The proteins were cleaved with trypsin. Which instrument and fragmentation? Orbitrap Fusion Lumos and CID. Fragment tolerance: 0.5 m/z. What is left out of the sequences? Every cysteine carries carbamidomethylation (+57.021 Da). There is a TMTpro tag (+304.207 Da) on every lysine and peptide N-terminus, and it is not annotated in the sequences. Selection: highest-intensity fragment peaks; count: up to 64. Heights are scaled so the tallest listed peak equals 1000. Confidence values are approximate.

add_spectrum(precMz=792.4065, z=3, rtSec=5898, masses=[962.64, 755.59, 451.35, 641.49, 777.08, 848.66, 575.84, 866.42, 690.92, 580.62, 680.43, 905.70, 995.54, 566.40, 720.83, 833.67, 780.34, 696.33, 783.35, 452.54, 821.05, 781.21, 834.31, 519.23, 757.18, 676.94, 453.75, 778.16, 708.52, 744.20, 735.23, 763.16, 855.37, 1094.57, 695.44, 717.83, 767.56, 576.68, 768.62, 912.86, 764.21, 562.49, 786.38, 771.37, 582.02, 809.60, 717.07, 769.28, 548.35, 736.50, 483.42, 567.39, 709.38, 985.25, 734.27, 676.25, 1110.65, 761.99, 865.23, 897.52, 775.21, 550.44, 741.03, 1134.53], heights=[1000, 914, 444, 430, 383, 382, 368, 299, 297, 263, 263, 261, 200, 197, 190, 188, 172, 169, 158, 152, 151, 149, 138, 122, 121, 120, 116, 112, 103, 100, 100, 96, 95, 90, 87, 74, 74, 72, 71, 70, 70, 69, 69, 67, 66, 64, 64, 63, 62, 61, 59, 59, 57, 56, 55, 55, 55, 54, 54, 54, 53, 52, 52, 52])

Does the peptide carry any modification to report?
No modification to report.

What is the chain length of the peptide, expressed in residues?
Peptide length = 14 residues.

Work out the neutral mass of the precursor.
Mass (neutral) 2374.198 Da, computed as (m/z − 1.00728) × 3.

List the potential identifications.
TFTDHMLMVEWNDK 99%

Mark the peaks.
451.35  y1
452.54  y1 isotope
519.23  b6(2+)
566.40  y2
567.39  y2 isotope
575.84  b7(2+)
641.49  b8(2+)
680.43  y3
690.92  b9(2+)
755.59  b10(2+)
848.66  b11(2+)
866.42  y4
905.70  b12(2+)
995.54  y5
1094.57  y6